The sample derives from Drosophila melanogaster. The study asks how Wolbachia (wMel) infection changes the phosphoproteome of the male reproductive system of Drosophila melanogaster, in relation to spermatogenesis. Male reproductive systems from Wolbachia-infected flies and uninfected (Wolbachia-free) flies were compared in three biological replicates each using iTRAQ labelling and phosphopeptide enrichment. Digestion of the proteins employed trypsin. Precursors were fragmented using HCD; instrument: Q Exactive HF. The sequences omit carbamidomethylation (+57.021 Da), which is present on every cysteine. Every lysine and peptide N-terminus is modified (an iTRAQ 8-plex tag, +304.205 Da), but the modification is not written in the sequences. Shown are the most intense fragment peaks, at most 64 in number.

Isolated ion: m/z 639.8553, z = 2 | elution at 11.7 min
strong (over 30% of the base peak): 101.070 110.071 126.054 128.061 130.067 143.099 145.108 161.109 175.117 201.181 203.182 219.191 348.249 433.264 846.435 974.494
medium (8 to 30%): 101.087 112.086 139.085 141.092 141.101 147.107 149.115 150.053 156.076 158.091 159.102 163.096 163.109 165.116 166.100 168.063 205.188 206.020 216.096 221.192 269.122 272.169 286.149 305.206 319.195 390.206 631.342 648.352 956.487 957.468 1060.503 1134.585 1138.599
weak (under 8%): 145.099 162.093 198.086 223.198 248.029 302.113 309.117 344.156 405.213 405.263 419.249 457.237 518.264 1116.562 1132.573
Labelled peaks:
y_1: 175.117
y_3: 390.206
y_4: 518.264
y_5: 631.342
y_7: 846.435
b_1: 433.264
b_3: 648.352
y_1-NH3: 158.091
y_2-NH3: 286.149
imm Q: 101.070
imm R-NH3: 112.086
First choice: QSQLQSQR
How sure: probable, 90%
PTMs: only the fixed ones
Theoretical neutral mass: 1277.6995 Da
Precursor error: -2.7 ppm
Intensity explained: 18%
Cleavages seen: 5 of 7